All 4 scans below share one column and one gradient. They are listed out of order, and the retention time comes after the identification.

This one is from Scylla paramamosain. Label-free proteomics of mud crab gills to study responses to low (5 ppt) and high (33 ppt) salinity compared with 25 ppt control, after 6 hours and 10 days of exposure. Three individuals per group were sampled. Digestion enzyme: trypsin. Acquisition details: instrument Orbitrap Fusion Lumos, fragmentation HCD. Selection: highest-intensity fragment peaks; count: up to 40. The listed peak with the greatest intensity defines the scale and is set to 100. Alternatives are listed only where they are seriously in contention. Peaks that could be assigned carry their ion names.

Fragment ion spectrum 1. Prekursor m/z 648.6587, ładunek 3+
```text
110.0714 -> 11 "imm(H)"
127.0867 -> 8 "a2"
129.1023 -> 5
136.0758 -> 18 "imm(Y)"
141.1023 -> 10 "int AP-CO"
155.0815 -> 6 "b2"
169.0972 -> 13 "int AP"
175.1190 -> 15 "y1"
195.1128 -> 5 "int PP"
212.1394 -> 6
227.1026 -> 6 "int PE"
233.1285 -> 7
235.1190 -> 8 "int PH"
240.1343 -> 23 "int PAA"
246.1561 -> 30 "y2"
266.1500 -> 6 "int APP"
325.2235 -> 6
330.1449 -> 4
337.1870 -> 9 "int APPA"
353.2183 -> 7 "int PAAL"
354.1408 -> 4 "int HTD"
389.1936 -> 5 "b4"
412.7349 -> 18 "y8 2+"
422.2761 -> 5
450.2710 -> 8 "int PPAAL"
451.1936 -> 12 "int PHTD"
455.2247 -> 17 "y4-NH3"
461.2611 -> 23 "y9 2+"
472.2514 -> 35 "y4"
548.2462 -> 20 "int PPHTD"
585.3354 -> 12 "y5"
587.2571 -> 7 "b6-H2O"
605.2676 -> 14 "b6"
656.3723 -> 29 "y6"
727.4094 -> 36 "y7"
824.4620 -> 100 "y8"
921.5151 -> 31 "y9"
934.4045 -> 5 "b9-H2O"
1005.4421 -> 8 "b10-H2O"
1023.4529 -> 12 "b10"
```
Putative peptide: GPPHTDPYSAPPAALPEAR [99%]
RT: 25.5 min

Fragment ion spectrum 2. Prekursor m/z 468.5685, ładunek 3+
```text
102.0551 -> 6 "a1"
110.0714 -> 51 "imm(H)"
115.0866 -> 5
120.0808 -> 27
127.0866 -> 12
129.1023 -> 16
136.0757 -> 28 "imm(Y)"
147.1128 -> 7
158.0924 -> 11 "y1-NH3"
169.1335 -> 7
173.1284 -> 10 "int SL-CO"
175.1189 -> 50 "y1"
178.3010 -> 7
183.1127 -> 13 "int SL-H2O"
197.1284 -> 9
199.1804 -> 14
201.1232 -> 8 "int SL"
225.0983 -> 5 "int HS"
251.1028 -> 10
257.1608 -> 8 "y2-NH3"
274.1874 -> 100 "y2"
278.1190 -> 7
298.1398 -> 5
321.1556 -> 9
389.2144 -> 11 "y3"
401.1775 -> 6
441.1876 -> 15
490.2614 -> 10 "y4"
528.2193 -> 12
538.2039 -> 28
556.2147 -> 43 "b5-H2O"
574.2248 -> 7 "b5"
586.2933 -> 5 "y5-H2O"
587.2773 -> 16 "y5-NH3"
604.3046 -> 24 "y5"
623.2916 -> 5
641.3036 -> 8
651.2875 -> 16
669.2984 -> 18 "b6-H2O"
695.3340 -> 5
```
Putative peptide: EGYHSLINTDVR [99%]
RT: 22.0 min

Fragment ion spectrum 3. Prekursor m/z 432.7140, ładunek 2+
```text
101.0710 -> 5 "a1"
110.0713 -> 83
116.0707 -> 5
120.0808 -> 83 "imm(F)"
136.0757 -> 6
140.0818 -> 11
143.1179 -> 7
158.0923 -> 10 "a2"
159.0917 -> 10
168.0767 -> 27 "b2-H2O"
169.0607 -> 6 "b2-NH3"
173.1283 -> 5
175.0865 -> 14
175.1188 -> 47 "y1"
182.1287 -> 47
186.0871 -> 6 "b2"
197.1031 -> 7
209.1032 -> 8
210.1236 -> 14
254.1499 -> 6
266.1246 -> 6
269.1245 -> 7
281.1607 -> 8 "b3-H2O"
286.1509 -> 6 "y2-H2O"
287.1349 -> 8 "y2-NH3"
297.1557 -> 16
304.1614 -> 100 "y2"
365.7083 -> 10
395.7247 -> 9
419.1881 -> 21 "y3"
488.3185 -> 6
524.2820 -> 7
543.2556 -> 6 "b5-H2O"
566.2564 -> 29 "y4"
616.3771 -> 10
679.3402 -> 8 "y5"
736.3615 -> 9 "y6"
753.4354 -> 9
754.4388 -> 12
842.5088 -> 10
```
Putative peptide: QGIFDER [99%]
RT: 20.6 min

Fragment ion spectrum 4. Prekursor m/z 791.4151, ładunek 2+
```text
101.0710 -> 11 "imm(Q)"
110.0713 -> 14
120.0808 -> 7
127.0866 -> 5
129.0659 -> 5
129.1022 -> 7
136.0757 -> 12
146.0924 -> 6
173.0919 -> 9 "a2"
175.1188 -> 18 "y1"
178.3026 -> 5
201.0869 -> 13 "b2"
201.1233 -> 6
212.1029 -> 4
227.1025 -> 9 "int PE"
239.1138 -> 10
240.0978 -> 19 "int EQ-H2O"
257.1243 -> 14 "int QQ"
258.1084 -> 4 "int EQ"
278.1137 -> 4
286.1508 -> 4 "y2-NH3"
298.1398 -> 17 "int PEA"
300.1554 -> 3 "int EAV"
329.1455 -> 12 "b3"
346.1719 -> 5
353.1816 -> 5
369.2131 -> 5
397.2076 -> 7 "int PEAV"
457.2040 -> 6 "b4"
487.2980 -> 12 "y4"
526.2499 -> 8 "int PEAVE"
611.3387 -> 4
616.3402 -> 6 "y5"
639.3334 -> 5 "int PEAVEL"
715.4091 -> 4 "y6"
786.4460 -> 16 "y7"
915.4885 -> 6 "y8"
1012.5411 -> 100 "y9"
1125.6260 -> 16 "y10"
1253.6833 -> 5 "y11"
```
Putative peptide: AEQQLPEAVELAQR [99%]
RT: 33.5 min